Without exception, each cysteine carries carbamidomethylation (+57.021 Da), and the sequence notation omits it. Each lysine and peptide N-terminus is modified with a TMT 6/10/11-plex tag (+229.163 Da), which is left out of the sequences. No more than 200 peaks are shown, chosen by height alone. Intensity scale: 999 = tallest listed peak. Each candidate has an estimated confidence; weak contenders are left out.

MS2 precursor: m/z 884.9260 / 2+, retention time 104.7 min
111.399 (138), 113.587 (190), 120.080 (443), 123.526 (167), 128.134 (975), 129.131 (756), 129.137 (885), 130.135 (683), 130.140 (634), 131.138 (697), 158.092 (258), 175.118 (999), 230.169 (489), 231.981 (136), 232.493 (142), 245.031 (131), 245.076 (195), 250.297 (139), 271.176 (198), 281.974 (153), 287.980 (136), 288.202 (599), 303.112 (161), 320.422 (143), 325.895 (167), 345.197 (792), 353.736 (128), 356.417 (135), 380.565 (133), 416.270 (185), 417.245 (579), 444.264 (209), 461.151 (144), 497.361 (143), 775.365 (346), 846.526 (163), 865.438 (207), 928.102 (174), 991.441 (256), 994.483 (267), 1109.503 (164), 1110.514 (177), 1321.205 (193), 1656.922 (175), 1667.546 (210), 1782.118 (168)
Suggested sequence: DVTDDESFVDELR, probability 0.99
Chemical formula: C72[13C]4H118N17[15N]O30
Theoretical neutral mass: 1767.8366 Da
Intensity explained: 76%
Bond coverage: 9 of 12
Source protein: Sorting nexin-14 (SNX14, Q9Y5W7)
Taxon: Homo sapiens
Measured neutral mass: 1767.837 Da
Residues whose order the peaks leave open: T3-D4, F8-D10
Peak assignments: 175.118 y1, 288.202 y2, 417.245 y3, 865.438 y7, 994.483 y8, 1109.503 y9, 345.197 b1, 444.264 b2, 775.365 b5, 991.441 b7, 158.092 y1-NH3, 271.176 y2-NH3, 416.270 a2, 245.076 internal-DE, 461.151 internal-TDDE, 120.080 immonium F, 230.169 intact tag, 128.134 reporter, 129.131 reporter, 129.137 reporter, 130.135 reporter, 130.140 reporter, 131.138 reporter, 1110.514 y9 13C

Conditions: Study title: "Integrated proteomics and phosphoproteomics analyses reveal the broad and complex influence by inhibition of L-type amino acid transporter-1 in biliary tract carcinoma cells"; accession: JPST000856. The sample originates from Homo sapiens. Experimental condition: strain: KKU-213; material: biliary tract cancer cells; extract: whole proteome. Proteins were cut into peptides with trypsin. Data were collected on Q Exactive.